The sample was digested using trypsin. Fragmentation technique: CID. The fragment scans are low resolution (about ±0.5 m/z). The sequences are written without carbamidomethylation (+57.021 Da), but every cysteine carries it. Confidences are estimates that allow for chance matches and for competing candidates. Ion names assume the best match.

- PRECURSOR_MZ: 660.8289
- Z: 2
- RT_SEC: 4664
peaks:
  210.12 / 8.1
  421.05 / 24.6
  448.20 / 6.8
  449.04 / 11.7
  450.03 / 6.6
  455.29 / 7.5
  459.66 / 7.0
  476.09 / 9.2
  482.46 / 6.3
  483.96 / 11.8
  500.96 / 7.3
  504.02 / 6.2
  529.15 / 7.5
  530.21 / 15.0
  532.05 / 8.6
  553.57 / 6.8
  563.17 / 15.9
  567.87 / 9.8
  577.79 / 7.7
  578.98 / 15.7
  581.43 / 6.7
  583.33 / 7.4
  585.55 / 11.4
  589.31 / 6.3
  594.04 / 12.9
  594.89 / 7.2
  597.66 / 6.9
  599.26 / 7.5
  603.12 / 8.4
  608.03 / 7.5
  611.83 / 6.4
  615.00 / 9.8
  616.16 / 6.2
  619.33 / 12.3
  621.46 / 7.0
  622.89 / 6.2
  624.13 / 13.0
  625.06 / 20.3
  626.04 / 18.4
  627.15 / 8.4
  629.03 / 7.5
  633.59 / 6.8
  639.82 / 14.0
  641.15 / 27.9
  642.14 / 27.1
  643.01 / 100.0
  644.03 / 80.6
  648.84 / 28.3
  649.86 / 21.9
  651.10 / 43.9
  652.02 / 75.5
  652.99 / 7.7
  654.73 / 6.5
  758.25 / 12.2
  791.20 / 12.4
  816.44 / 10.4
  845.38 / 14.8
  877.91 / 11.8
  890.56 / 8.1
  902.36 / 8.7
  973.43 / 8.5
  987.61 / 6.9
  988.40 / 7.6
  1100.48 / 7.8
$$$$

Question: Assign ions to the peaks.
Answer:
- y(5)+, 530.21
- y(7)+ +PM, 758.25
- y(8)+ +S, 845.38
- y(9)+ +G, 902.36
- y(10)+ +A, 973.43
- b(5)+, 476.09
- b(6)+ +S, 563.17
- b(8)+ +PM, 791.20
- b(11)+ +PVL, 1100.48
- a(5)+, 448.20
- precursor-H2O++, 652.02

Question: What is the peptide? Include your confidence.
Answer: SFLAGSPMPVLSD, near certain